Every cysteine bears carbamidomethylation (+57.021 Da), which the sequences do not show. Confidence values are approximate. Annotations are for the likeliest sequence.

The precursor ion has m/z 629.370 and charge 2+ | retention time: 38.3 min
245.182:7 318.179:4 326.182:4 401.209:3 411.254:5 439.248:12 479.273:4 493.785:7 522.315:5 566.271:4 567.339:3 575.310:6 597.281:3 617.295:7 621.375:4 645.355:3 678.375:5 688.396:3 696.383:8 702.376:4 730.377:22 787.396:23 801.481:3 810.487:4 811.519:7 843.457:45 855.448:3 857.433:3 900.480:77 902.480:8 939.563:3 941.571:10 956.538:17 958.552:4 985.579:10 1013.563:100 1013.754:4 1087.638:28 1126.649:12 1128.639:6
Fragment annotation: 245.182 -> y2; 318.179 -> b3; 575.310 -> b5; 787.396 -> b7; 811.519 -> y7; 900.480 -> b8; 1013.563 -> b9; 1087.638 -> y9; 1126.649 -> b10
Ranked matches:
#1 AVFEKPDILLL, 99%
Formula: C61H100N12O16
Theoretical neutral mass: 1256.7380 Da
Share of listed intensity explained: 54%
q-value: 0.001
Protein: Elongation factor 3 (PDIGIT_LOCUS7130, A0A9W4UFS0)
Residues: 575-585
Measured neutral mass: 1256.725 Da

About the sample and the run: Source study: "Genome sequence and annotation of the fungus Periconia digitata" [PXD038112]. Sample organism: Periconia digitata. The sample: strain: Y3 (CNCM I-4278); material: mycelium. The digesting enzyme was trypsin. MS/MS acquired on timsTOF Pro.